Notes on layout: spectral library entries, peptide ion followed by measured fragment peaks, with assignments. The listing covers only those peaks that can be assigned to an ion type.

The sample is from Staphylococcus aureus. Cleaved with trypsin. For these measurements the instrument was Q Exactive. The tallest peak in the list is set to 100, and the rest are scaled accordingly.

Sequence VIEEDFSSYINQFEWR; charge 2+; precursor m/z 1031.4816
BEGIN PEAKS
120.080 (8) [imm(F)]
175.119 (11) [y1]
185.164 (44) [a2]
213.159 (35) [b2]
241.081 (14) [internal-EE-18]
243.133 (10) [internal-IE]
259.092 (9) [internal-EE]
342.202 (20) [b3]
356.107 (21) [internal-EED-18]
361.197 (47) [y2]
372.175 (8) [internal-IEE]
374.117 (17) [internal-EED]
487.202 (8) [internal-IEED]
490.239 (25) [y3]
521.185 (7) [internal-EEDF]
586.269 (21) [b5]
637.308 (37) [y4]
733.339 (10) [b6]
765.365 (24) [y5]
862.386 (11) [y6-17]
879.408 (100) [y6]
889.391 (8) [b8-18]
992.491 (74) [y7]
1052.457 (8) [b9-18]
1155.555 (60) [y8]
1242.586 (71) [y9]
1329.618 (100) [y10]
1476.688 (33) [y11]
1591.713 (29) [y12]
1703.738 (6) [y13-17]
1720.755 (21) [y13]
1849.797 (14) [y14]
END PEAKS
Certainty: 99%

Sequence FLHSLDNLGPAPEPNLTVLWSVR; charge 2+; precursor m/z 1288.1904
BEGIN PEAKS
175.119 (19) [y1]
361.219 (19) [y3]
398.218 (42) [b3]
485.249 (30) [b4]
547.298 (20) [y4]
580.324 (22) [b5-18]
598.335 (15) [b5]
660.383 (40) [y5]
713.362 (28) [b6]
810.376 (16) [b7-17]
827.403 (32) [b7]
940.487 (85) [b8]
997.507 (35) [b9]
1165.594 (24) [b11]
1184.676 (61) [y10]
1410.768 (63) [y12]
1578.865 (64) [y14]
1635.885 (100) [y15]
1748.964 (24) [y16]
1978.036 (27) [y18]
2315.207 (37) [y21]
END PEAKS
Certainty: 99%

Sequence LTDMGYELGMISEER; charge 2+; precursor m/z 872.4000
BEGIN PEAKS
136.075 (5) [imm(Y)]
175.119 (6) [y1]
187.144 (6) [a2]
197.128 (9) [b2-18]
215.138 (7) [b2]
304.096 (7) [internal-DMG]
304.160 (12) [y2]
312.154 (19) [b3-18]
330.165 (34) [b3]
352.133 (5) [internal-MGY]
433.205 (6) [y3]
520.235 (29) [y4]
633.319 (21) [y5]
653.295 (4) [a6]
681.290 (5) [b6]
764.360 (15) [y6]
792.321 (6) [b7-18]
810.330 (8) [b7]
821.380 (100) [y7]
905.410 (4) [b8-18]
934.464 (64) [y8]
1045.490 (7) [y9-18]
1063.507 (65) [y9]
1226.568 (33) [y10]
1283.591 (78) [y11]
1414.628 (21) [y12]
1529.655 (18) [y13]
END PEAKS
Certainty: 99%

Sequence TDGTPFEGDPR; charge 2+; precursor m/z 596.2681
BEGIN PEAKS
175.119 (6) [y1]
189.087 (4) [a2]
217.081 (11) [b2]
217.133 (3) [internal-PF-28]
245.128 (4) [internal-PF]
254.161 (2) [y2-18]
256.092 (3) [b3-18]
272.171 (100) [y2]
274.103 (10) [b3]
357.139 (6) [b4-18]
374.170 (3) [internal-PFE]
449.165 (3) [internal-FEGD]
546.219 (25) [internal-PFEGD]
573.262 (3) [y5]
720.326 (5) [y6]
817.382 (60) [y7]
902.350 (3) [b9-18]
920.361 (2) [b9]
975.451 (8) [y9]
END PEAKS
Certainty: 99%

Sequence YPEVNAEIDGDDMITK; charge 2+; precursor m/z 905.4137
BEGIN PEAKS
129.102 (22) [y1-18]
136.075 (33) [imm(Y)]
147.112 (15) [y1]
199.107 (15) [internal-PE-28]
227.102 (84) [internal-PE]
230.149 (14) [y2-18]
233.128 (47) [a2]
248.160 (75) [y2]
261.122 (52) [b2]
326.170 (59) [internal-PEV]
361.243 (23) [y3]
372.154 (14) [b3-18]
390.165 (100) [b3]
403.108 (21) [internal-DGDD]
440.213 (21) [internal-PEVN]
461.239 (46) [a4]
489.234 (43) [b4]
492.283 (42) [y4]
511.249 (23) [internal-PEVNA]
603.275 (15) [b5]
607.310 (26) [y5]
640.289 (17) [internal-PEVNAE]
674.312 (22) [b6]
779.357 (65) [y7]
803.354 (27) [b7]
894.387 (62) [y8]
916.438 (16) [b8]
1007.469 (68) [y9]
1031.466 (14) [b9]
1136.511 (70) [y10]
1207.547 (62) [y11]
1304.567 (18) [y12-17]
1318.536 (30) [b12]
1321.591 (79) [y12]
1420.659 (45) [y13]
1549.701 (21) [y14]
1629.736 (14) [y15-17]
1646.755 (60) [y15]
END PEAKS
Certainty: 99%